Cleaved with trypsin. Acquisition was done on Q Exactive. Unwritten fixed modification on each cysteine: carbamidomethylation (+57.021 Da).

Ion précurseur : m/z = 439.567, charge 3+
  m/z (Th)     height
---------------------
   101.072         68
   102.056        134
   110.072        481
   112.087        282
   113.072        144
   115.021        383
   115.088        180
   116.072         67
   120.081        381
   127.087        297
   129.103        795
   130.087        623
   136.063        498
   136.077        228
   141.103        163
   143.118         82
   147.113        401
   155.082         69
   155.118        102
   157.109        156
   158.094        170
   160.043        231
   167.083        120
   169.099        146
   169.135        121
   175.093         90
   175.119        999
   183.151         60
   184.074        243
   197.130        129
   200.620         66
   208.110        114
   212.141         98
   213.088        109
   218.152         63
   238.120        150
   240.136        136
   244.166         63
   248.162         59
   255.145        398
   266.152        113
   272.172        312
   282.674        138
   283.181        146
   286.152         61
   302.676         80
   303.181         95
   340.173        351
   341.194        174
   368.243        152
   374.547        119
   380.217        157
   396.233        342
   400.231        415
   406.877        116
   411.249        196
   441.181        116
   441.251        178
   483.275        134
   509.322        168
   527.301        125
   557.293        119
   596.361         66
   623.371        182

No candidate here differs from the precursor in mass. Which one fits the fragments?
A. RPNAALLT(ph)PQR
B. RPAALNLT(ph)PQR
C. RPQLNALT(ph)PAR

B, i.e. RPAALNLT(ph)PQR. Matched b and y fragment ions: 5 for A, 7 for B and 1 for C.

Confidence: 0.99
Fragment annotation: 175.119 (y1), 303.181 (y2), 400.231 (y3), 200.620 (y3++), 396.233 (b4), 509.322 (b5), 623.371 (b6), 157.109 (y1-H2O), 158.094 (y1-NH3), 286.152 (y2-NH3), 483.275 (y4-H3PO4), 596.361 (y5-H3PO4), 368.243 (a4), 240.136 (internal PAA), 101.072 (imm. Q), 112.087 (imm. R-NH3)